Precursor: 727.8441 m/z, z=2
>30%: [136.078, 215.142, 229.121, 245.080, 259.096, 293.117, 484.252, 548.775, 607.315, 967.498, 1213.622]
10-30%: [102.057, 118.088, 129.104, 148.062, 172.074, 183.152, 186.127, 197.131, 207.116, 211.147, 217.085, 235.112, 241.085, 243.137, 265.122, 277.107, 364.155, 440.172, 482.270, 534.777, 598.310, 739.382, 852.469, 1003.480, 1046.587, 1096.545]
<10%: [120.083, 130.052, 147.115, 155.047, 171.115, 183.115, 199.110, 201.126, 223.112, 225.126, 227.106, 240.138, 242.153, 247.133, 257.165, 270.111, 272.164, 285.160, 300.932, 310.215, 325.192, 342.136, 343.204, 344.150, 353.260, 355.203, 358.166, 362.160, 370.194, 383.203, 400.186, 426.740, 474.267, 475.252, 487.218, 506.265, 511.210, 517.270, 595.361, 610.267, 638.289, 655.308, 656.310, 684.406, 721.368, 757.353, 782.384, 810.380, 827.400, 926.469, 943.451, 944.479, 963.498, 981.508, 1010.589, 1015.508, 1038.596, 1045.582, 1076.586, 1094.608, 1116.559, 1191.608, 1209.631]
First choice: GNIDSSVTAVAYEE
Assignment confidence: near certain, 99%
Modified residues: none
Chemical formula: C61H95N15O26
Monoisotopic mass: 1453.6573 Da
Share of listed intensity explained: 25%
Bonds covered: 8 of 13
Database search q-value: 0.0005
Neutral mass: 1453.674 Da
What each peak is:
259.096	y2-H2O
136.078	Y immonium
277.107	y2
148.062	y1
172.074	b2
102.057	E immonium
440.172	y3
364.155	AYE internal
511.210	y4
130.052	y1-H2O
944.479	b10
272.164	VTA internal
285.160	b3
343.204	TAVA internal
400.186	b4
487.218	b5
926.469	b10-H2O
242.153	AVA internal
827.400	b9-H2O
655.308	b7-H2O
757.353	b8-NH3
257.165	a3
155.047	b2-NH3
1015.508	b11
Likely co-fragmented peptide: EIPLNREEIDEV, charge 2, m/z 728.38; its peaks: y1 118.088, b2 243.137, y2 247.133, y3 362.160, b7 852.469, b8 981.508, y8 1003.480, y9 1116.559, b10 1209.631, y10 1213.622

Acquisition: Sample conditions: material: bacterial cells; medium: meat simulation medium; time: exponential growth phase. Proteolysis was carried out with trypsin. MS2 spectra: HCD, acquired on Q Exactive HF-X.